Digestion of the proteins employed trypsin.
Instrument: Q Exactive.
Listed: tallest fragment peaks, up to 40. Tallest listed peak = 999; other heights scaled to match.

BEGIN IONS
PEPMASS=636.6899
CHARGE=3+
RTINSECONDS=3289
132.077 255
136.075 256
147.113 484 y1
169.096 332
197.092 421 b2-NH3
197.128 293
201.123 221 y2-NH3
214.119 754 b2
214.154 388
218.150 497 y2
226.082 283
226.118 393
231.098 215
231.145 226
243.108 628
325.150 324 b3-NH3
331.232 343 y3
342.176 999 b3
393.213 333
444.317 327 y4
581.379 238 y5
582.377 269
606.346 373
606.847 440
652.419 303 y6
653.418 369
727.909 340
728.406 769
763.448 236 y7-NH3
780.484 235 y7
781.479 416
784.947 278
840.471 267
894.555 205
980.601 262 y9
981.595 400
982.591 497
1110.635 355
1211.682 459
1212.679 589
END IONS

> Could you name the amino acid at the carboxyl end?
Lysine, symbol K.

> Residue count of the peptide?
Its length is 18 residues.

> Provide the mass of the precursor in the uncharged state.
1907.048 Da, from (m/z − 1.00728) × 3.

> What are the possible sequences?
{"VNQIGSVTESIQAHLLAK": "99%"}

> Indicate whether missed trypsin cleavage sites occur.
No.

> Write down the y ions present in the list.
y1, y2, y3, y4, y5, y6, y7 and y9.

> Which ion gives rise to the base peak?
For m/z 342.176, the assignment is b3: the first 3 residues (VNQ), charge 1+.